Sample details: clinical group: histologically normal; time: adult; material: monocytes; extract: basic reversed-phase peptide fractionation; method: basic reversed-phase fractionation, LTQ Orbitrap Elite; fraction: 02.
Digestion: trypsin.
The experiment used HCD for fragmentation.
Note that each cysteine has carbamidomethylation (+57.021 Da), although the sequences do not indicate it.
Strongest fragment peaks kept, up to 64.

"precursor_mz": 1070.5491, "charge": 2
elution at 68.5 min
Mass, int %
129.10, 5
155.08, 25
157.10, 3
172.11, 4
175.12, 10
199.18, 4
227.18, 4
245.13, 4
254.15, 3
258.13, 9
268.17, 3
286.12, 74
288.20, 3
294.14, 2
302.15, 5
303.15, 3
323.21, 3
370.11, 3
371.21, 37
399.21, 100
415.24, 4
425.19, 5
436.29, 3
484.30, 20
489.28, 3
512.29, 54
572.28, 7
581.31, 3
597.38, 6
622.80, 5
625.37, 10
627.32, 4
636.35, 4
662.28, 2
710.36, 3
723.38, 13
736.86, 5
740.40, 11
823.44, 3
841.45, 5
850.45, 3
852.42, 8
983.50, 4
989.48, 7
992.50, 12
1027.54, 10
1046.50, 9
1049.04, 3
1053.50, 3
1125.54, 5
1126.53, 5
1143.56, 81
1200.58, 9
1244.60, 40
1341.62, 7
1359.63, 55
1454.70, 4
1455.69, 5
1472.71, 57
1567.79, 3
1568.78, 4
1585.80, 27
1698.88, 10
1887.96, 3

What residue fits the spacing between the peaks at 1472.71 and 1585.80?
A gap of 113.09 fits leucine or isoleucine (L/I), residue mass 113.08.

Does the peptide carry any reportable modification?
Yes. Modification(s): carbamylation on the N-terminus.

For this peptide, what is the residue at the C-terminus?
R = arginine.

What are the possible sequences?
1. [Carbamyl]-IPGMLIIDTPGHESFSNLR - 99%

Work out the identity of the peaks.
y1 175.12 | y2 288.20 | y4 489.28 | y5 636.35 | y6 723.38 | y7 852.42 | y8 989.48 | y9 1046.50 | y10 1143.56 | y10^2 572.28 | y11 1244.60 | y11^2 622.80 | y12 1359.63 | y13 1472.71 | y13^2 736.86 | y14 1585.80 | y15 1698.88 | y18^2 992.50 | b1 157.10 | b2 254.15 | b18^2 983.50 | y10-H2O 1125.54 | y10-NH3 1126.53 | y12-H2O 1341.62 | y13-H2O 1454.70 | y13-NH3 1455.69 | y14-H2O 1567.79 | y14-NH3 1568.78 | a1 129.10 | internal PG 155.08 | internal LI-CO 199.18 | internal LI 227.18 | internal ML 245.13 | internal PGM 286.12 | internal GML 302.15 | internal PGML 399.21 | internal GMLI 415.24 | internal PGMLI 512.29 | internal PGMLII 625.37